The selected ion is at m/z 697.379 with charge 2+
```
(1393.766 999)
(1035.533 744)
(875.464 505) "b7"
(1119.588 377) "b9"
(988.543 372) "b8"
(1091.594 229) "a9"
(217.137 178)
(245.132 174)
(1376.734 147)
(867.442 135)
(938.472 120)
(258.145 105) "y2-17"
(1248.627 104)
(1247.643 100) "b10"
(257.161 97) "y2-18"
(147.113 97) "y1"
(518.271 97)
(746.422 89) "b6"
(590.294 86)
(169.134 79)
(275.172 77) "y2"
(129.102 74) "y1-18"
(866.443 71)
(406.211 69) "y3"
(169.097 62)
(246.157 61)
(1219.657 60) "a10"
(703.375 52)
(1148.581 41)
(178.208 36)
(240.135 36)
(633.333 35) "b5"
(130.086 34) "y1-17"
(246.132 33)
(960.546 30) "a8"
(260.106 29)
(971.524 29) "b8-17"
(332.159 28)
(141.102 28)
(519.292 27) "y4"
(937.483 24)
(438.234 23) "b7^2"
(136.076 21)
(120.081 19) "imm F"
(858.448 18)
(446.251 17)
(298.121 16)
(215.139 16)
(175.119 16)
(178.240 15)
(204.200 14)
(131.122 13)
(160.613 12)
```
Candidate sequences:
1. RFETVLELMQK (prob. 99%)
PTMs: none; Molecular formula: C62H104N16O18S; Monoisotopic mass: 1392.7435 Da; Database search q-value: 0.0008; Organism: Trichoplusia ni; Precursor neutral mass: 1392.743 Da; Order not fixed by the main ion series: R1-V5

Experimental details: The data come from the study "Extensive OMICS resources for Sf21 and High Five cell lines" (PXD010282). The study covers Spodoptera frugiperda and Trichoplusia ni. The sample: strain: High Five; material: cells; extract: tryptic peptides, high pH reversed-phase prefractionated; method: MaxQuant Andromeda peak list, HCD FTMS. Protease: trypsin. Fragments with a clear isotope pattern were recalculated as singly charged ions.